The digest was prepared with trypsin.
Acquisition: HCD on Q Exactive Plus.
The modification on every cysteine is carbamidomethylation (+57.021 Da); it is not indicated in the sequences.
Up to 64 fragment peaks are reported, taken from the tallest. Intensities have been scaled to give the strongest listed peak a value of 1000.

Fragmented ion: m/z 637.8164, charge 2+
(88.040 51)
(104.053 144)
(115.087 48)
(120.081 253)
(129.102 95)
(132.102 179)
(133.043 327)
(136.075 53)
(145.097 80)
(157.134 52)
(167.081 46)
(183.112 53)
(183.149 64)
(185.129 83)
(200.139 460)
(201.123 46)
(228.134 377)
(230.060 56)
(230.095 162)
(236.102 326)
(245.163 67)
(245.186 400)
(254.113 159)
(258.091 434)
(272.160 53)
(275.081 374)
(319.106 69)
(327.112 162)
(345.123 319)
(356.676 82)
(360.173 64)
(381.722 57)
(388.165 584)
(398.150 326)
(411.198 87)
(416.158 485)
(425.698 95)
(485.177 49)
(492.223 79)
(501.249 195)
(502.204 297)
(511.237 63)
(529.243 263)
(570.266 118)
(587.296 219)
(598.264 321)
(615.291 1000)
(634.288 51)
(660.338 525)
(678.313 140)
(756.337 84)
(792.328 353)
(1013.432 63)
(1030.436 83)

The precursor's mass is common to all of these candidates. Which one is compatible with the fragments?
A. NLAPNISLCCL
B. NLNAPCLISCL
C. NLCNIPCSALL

Best fit: C
Matched b and y ions: 2 for A, 2 for B and 8 for C.

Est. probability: 99%
Interpreted peaks: y1 (132.102), immonium C(cam) (133.043), internal-AL-CO (157.134), internal-AL (185.129), a2 (200.139), b2 (228.134), internal-PC-CO (230.095), y2 (245.186), internal-PC (258.091), internal-SAL (272.160), internal-CN (275.081), internal-CSA (319.106), internal-PCS-H2O (327.112), internal-PCS (345.123), a3 (360.173), b3 (388.165), internal-PCSA (416.158), b4-NH3 (485.177), internal-LCNI (501.249), b4 (502.204), internal-PCSAL (529.243), a5 (587.296), b5-NH3 (598.264), b5 (615.291), y6 (660.338), b9 (1030.436)